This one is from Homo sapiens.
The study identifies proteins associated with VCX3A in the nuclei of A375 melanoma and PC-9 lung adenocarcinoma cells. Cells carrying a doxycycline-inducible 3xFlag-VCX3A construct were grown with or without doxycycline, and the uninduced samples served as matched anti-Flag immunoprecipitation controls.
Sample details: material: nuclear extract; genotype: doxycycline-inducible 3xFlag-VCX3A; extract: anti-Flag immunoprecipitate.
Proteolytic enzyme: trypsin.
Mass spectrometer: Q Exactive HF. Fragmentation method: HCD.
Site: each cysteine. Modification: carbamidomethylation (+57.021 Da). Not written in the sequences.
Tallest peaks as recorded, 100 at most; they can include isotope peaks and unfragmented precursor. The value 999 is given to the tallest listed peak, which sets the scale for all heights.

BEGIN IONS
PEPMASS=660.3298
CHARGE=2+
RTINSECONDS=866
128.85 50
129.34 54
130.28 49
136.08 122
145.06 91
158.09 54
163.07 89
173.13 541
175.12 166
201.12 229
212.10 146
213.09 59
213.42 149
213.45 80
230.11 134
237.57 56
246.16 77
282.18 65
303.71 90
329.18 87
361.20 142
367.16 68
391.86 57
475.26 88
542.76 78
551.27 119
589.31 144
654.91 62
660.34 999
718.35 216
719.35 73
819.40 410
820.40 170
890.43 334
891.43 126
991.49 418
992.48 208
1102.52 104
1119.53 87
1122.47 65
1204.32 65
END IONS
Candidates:
* SLQTATENTQAR - 0.99
Monoisotopic mass: 1318.6477 Da | Precursor mass error: -2.0 ppm | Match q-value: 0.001 | Protein match: FK506-binding protein 15 (FKBP15, Q5T1M5) | Protein's organism: Homo sapiens | Measured neutral mass: 1318.645 Da | Specificity: one end was not made by the enzyme
Peak annotations: y1-NH3+ 158.09, a2+ 173.13, y1+ 175.12, b2+ 201.12, QT-H2O internal 212.10, QT internal 230.11, y2+ 246.16, b3+ 329.18, y4+ 475.26, y10-H2O++ 551.27, y5+ 589.31, y6+ 718.35, y6+ isotope 719.35, y7+ 819.40, y7+ isotope 820.40, y8+ 890.43, y8+ isotope 891.43, y9+ 991.49, y10-NH3+ 1102.52